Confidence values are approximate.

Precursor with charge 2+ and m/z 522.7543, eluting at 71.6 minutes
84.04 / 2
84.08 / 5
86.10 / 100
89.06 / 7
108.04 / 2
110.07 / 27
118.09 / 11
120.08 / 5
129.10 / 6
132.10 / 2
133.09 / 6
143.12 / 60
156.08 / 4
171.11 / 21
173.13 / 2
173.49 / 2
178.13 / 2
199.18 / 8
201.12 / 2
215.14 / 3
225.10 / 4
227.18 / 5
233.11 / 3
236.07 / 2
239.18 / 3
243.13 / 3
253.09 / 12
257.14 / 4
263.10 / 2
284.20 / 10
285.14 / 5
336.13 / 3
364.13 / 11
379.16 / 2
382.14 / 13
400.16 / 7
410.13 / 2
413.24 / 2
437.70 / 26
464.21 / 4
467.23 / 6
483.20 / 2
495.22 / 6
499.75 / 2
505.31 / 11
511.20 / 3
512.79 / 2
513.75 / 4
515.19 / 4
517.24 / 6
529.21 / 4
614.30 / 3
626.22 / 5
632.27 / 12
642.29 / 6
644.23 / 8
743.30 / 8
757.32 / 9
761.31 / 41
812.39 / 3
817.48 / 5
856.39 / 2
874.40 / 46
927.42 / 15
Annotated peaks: 84.04 is immonium E-H2O | 86.10 is immonium L/I | 110.07 is immonium H | 118.09 is y1 | 120.08 is immonium F | 143.12 is a2 | 171.11 is b2 | 199.18 is internal-LI-CO | 215.14 is internal-IE-CO | 225.10 is internal-DH-CO | 227.18 is internal-LI | 233.11 is y2 | 243.13 is internal-IE | 253.09 is internal-DH | 257.14 is internal-HF-CO | 263.10 is internal-FD | 284.20 is b3 | 285.14 is internal-HF | 364.13 is internal-EDH-H2O | 382.14 is internal-EDH | 400.16 is internal-DHF | 413.24 is b4 | 437.70 is y7²⁺ | 464.21 is b8²⁺ | 495.22 is internal-IEDH | 513.75 is p-H2O²⁺ | 515.19 is internal-DHFD | 517.24 is y4 | 529.21 is internal-EDHF | 632.27 is y5 | 743.30 is y6-H2O | 761.31 is y6 | 812.39 is b7 | 856.39 is y7-H2O | 874.40 is y7 | 927.42 is b8
Top hit: GLIEDHFDV
Probability: 0.99
Precursor error: +1.6 ppm
Matched intensity: 82%
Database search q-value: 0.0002
From protein: Endoplasmic reticulum aminopeptidase 1 (ERAP1, Q9NZ08)
Residues whose order the peaks leave open: G1-L2, H6-F7

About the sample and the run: The biological source of the sample is Homo sapiens. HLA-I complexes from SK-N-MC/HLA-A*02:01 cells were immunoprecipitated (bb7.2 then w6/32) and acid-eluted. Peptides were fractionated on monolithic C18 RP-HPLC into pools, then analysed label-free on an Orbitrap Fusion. Sample details: run type: fraction series; strain: SK-N-MC expressing HLA-A*02:01; material: cells; health: Ewing sarcoma; treatment: interferon gamma; dose: 100 IU/mL; time: 24 h; extract: HLA class I peptides (bb7.2 immunoprecipitation); fraction: 4. The samples were not digested with a protease. Acquired on Orbitrap Fusion with HCD.